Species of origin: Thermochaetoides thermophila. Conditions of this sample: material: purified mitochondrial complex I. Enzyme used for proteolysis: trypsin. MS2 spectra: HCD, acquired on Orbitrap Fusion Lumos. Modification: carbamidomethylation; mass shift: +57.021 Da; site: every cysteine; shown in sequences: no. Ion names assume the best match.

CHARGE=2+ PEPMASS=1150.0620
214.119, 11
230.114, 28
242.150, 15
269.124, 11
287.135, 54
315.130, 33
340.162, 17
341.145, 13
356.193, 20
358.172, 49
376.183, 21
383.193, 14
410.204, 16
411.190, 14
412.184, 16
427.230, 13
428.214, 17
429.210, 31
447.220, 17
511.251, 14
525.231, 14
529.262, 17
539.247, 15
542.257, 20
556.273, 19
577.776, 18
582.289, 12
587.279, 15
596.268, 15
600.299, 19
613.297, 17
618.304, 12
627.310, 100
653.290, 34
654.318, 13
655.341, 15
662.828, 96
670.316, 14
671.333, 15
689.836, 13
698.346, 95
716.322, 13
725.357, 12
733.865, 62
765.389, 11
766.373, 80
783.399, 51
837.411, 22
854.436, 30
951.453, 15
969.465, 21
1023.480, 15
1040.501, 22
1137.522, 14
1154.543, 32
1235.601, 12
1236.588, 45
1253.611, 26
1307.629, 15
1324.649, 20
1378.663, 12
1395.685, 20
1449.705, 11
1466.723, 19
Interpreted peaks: 376.183 -> y5, 447.220 -> y6 +A, 315.130 -> b3 +QGE, 428.214 -> b4 +I, 556.273 -> b5 +Q, 670.316 -> b6 +N, 783.399 -> b7 +L, 854.436 -> b8 +A, 969.465 -> b9 +D, 1040.501 -> b10 +A, 1154.543 -> b11 +N, 1253.611 -> b12 +V, 1324.649 -> b13 +A, 1395.685 -> b14 +A, 1466.723 -> b15 +A, 230.114 -> y3-H2O, 358.172 -> y5-H2O, 429.210 -> y6-H2O, 587.279 -> y8-H2O, 716.322 -> y9-H2O, 410.204 -> b4-H2O, 411.190 -> b4-NH3, 539.247 -> b5-NH3, 653.290 -> b6-NH3, 765.389 -> b7-H2O, 766.373 -> b7-NH3, 837.411 -> b8-NH3, 951.453 -> b9-H2O, 1023.480 -> b10-NH3, 1137.522 -> b11-NH3, 1235.601 -> b12-H2O, 1236.588 -> b12-NH3, 1307.629 -> b13-NH3, 1378.663 -> b14-NH3, 1449.705 -> b15-NH3, 287.135 -> a3, 214.119 -> int. NV, 242.150 -> int. IQ, 356.193 -> int. IQN, 427.230 -> int. QNLA
Top candidate: QGEIQNLADANVAAAVESAAAGGTA
Confidence: 0.99
Chemical formula: C94H155N29O38
Theoretical neutral mass: 2298.1088 Da
Explained intensity: 59%
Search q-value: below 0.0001
Protein match: Cytochrome b-c1 complex subunit 2, mitochondrial (CTHT_0007240, G0RYM7)
Position in protein: 529-553
Species: Chaetomium thermophilum
Measured neutral mass: 2298.109 Da